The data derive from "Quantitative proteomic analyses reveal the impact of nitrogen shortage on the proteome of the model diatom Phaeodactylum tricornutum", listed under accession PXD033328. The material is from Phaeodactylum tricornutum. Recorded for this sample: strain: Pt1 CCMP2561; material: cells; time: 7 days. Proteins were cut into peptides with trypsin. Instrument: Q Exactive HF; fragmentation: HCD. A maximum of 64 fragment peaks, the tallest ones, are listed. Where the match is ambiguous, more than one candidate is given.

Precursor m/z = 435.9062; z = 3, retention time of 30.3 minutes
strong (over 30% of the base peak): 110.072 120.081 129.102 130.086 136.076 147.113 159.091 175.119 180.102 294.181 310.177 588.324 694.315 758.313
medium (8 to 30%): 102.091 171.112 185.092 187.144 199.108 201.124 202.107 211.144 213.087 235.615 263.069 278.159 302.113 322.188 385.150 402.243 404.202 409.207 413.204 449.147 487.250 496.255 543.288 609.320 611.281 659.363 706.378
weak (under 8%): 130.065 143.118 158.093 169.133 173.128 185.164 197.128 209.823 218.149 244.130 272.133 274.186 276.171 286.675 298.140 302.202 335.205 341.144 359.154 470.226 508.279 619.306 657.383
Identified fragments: imm(F) (120.081), b2++ (129.102), y1-NH3 (130.086), y1 (147.113), b4-NH3++ (235.615), b4++ (244.130), y2-H2O (276.171), y2 (294.181), int KDD (359.154), y3 (409.207), int PTVD (413.204), b4-NH3 (470.226), b4 (487.250), y4 (508.279), y5 (609.320), y6 (706.378)
Top hit: KKDDLPTVDFK (confident, 99%)
Elemental formula: C59H96N14O19; Monoisotopic mass: 1304.6976 Da; Mass error: -0.6 ppm; Intensity explained: 38%; Cleavages seen: 8 of 10; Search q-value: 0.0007; Protein's organism: Phaeodactylum tricornutum; Precursor neutral mass: 1304.697 Da